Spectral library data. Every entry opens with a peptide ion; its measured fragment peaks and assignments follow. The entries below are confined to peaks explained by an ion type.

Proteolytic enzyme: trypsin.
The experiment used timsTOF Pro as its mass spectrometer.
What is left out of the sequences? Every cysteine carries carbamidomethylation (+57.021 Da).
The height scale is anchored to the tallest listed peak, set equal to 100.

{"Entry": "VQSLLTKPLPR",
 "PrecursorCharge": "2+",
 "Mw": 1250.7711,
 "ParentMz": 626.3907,
 "mz": [216.095,255.142,287.171,315.164,410.239,428.249,436.286,460.304,482.306,512.827,567.846,568.346,610.400,642.370,711.450,824.531,937.617,1024.644,1135.685,1152.707,1251.771],
 "intensity": [2,5,5,18,10,3,2,3,40,10,5,29,34,2,65,62,25,100,9,32,63],
 "ann": ["QS internal","y2-NH3","a3","b3","b4-H2O","b4","KPLP internal","y8-H2O^2","y4","y9^2","y10-H2O^2","y10-NH3^2","y5","b6","y6","y7","y8","y9","y10-NH3","y10","precursor"]}
Estimated probability: 99%

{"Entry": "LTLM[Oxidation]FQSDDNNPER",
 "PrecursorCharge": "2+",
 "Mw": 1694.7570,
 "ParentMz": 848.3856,
 "mz": [310.210,401.212,457.241,475.254,629.295,732.365,744.321,750.382,816.384,859.353,929.353,946.381,1057.429,1074.443,1221.509,1368.530,1369.541,1464.604,1481.632,1565.655,1582.684],
 "intensity": [23,34,15,16,36,10,31,15,59,37,20,100,10,66,85,33,47,14,64,9,16],
 "ann": ["b3-H2O","y3","b4-H2O","b4","y5","b6-H2O","y6","b6","precursor-CH4SO^2","y7","y8-NH3","y8","y9-NH3","y9","y10","y11","y11 13C","y12-NH3","y12","y13-NH3","y13"]}
Estimated probability: 99%

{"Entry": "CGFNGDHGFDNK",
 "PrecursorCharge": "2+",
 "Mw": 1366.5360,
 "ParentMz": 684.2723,
 "mz": [358.174,365.124,376.180,414.145,451.170,479.162,523.244,536.194,580.273,604.254,651.218,717.326,788.270,872.351,986.404,1003.424,1107.395,1150.483],
 "intensity": [22,74,27,19,24,23,93,73,46,21,44,100,33,18,23,30,30,96],
 "ann": ["y3-H2O","b3","y3","b8-H2O^2","a4","b4","y4","b5","y5","y11^2","b6","y6","b7","y8-NH3","y9-NH3","y9","b10","y10"]}
Estimated probability: 99%